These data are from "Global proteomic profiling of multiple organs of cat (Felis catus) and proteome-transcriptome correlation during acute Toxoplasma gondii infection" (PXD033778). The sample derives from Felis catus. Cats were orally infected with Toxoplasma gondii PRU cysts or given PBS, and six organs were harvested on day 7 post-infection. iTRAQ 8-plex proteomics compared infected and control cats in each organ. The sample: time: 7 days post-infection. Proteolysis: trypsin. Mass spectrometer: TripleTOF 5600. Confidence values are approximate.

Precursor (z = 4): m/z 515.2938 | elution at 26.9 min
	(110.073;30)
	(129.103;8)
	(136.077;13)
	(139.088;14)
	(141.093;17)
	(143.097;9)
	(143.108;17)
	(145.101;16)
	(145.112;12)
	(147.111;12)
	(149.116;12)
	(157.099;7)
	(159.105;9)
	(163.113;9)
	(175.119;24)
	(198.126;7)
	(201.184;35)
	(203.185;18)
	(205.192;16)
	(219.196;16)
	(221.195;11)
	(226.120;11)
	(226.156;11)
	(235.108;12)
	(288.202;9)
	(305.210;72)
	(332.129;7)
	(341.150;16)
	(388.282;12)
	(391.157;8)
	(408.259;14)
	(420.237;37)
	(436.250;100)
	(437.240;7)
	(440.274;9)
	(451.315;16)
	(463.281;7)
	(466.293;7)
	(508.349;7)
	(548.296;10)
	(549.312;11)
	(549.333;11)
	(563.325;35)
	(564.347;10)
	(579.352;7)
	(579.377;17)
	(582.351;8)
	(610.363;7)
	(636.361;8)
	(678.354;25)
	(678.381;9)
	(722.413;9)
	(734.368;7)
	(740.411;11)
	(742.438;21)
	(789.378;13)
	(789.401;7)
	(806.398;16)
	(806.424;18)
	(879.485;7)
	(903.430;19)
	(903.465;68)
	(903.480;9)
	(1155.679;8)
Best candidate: (+304.21)-MLSSK(+304.21)PQDFQIR (prob. 99%)
Modifications: an iTRAQ 8-plex tag on the N-terminus and an iTRAQ 8-plex tag on K5
Elemental formula: C77[13C]14H152N24[15N]2O25S
Calculated monoisotopic mass: 2057.1553 Da
Bonds covered: 9 of 11
Protein: C2 domain-containing protein (MYOF, A0ABI7XJ63)
Measured neutral mass: 2057.146 Da
Order not fixed by the main ion series: S4-K5, F9-Q10
Fragment matches: y1 (175.119), y2 (288.202), cleaved tag (305.210), int(QDF) (391.157), a1 (408.259), b1 (436.250), b2 (549.333), y4 (563.325), b3 (636.361), y5 (678.354), y6-NH3 (789.378), y6 (806.424), y7 (903.465), b5 (1155.679)